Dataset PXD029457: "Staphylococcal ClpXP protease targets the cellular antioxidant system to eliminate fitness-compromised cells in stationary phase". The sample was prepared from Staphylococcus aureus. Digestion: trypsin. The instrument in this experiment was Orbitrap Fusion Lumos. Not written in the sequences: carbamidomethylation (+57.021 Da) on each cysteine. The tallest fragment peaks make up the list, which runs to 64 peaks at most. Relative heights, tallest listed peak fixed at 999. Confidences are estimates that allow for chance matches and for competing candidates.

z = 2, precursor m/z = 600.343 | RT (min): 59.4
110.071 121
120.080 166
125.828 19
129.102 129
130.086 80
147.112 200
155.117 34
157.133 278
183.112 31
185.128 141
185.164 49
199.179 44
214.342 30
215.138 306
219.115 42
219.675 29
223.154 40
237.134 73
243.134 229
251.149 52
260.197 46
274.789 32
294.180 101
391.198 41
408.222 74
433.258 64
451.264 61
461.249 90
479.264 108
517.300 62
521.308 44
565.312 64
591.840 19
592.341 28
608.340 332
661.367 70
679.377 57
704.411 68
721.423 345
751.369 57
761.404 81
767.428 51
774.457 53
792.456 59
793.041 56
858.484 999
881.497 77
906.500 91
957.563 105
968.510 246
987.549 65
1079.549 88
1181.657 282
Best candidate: ELVHLSINFK (confidence 0.99)
Formula: C56H90N14O15
Monoisotopic mass: 1198.6710 Da
Bonds covered: 8 of 9
Neutral mass: 1198.671 Da
Order not shown by the fragments: E1-L2
Assignments: 110.071 -> imm H; 120.080 -> imm F; 129.102 -> y1-H2O; 130.086 -> y1-NH3; 147.112 -> y1; 215.138 -> a2; 223.154 -> int(HL-CO); 237.134 -> int(VH); 243.134 -> b2; 251.149 -> int(HL); 294.180 -> y2; 391.198 -> y3-NH3; 408.222 -> y3; 451.264 -> a4; 461.249 -> b4-H2O; 479.264 -> b4; 521.308 -> y4; 591.840 -> prec-NH3 2+; 592.341 -> b5; 608.340 -> y5; 661.367 -> b6-H2O; 679.377 -> b6; 721.423 -> y6; 774.457 -> b7-H2O; 792.456 -> b7; 858.484 -> y7; 906.500 -> b8; 957.563 -> y8